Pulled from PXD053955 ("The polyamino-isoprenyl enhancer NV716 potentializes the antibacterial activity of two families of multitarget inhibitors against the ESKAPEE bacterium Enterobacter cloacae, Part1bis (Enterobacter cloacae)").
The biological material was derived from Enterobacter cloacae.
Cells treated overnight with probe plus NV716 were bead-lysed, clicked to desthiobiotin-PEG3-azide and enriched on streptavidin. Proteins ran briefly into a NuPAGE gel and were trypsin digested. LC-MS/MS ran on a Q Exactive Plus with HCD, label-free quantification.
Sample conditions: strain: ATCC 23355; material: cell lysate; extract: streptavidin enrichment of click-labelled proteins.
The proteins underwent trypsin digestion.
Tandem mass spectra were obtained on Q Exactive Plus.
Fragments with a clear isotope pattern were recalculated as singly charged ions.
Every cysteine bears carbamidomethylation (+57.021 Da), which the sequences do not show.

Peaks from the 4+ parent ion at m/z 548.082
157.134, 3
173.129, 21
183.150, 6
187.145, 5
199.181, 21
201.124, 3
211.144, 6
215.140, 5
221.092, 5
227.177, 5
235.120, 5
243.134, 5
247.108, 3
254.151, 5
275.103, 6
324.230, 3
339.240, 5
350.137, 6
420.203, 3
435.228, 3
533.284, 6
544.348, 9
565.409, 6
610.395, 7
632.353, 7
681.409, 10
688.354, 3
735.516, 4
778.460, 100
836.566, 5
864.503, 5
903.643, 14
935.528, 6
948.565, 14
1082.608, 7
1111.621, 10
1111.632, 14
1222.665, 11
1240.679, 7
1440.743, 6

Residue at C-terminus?
Lysine, K.

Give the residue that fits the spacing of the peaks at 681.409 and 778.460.
The distance between the peaks is 97.051, which fits the residue mass of proline (P), 97.053.

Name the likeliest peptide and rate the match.
- LIKPLLGTLEYGLPHANLVK (prob. 99%)

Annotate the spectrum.
183.150: int. PL-CO, 187.145: int. TL-CO, 199.181: a2, 211.144: int. PL, 215.140: int. TL, 221.092: int. YG, 227.177: b2, 235.120: int. PH, 243.134: int. LE, 324.230: int. PLL, 339.240: int. IKP, 350.137: int. EYG, 420.203: int. PHAN, 533.284: int. PHANL, 544.348: y5, 565.409: b5, 632.353: int. PHANLV, 681.409: y6, 735.516: b7, 778.460: y7, 836.566: b8, 948.565: y9, 1222.665: y11-H2O, 1240.679: y11